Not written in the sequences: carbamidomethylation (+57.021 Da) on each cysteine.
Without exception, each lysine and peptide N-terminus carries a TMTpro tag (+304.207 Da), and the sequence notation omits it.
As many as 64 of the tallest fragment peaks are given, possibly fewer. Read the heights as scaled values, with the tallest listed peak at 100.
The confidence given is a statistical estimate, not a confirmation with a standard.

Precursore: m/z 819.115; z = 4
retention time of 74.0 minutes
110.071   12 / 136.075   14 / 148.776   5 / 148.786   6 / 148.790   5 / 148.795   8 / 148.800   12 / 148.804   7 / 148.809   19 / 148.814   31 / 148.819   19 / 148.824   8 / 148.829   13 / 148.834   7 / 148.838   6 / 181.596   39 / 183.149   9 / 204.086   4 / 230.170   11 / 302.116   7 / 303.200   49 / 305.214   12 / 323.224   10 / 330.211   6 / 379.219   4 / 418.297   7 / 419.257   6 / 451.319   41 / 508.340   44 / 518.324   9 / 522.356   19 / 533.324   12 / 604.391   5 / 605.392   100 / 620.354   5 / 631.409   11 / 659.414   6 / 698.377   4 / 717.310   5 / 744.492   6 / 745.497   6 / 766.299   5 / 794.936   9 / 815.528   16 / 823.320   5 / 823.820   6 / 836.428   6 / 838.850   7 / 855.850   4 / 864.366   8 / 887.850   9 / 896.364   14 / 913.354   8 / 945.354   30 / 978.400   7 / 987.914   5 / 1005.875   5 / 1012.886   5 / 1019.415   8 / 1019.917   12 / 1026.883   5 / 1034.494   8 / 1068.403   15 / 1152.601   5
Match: LDSSEM[+15.9949]DHS[+79.9663]ENEDYTMSSPLPGK
Conf.: 0.80
Next best: LDSS[+79.9663]EM[+15.9949]DHSENEDYTMSSPLPGK (confidence 0.15)
From protein: Sister chromatid cohesion protein PDS5 homolog B (Pds5b, Q4VA53)
Organism: Mus musculus
Observed mass: 3272.431 Da
Peak labels (best match): 110.071 is imm H, 136.075 is imm Y, 303.200 is y3^2+, 305.214 is tag ion, 418.297 is b1, 451.319 is y1, 508.340 is y2, 533.324 is b2, 605.392 is y3, 620.354 is b3, 717.310 is b10-H3PO4^2+, 766.299 is b10^2+, 815.528 is y5, 823.320 is b11^2+, 823.820 is b11^2+ M+1, 836.428 is b5, 838.850 is b12-H3PO4^2+, 896.364 is b13-H3PO4^2+, 945.354 is b13^2+, 1026.883 is b14^2+, 1034.494 is b7-CH4SO, 1068.403 is b15-H2O^2+

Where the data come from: Taxonomy: Mus musculus. Sample details: strain: Collaborative Cross strains (mixed in multiplex); material: heart; treatment: fasted 6 hours; extract: Fe-NTA phosphopeptide enrichment; multiplexed samples: male and female mice of 58 Collaborative Cross strains plus pooled reference. The protease here was trypsin. Fragmentation used: HCD.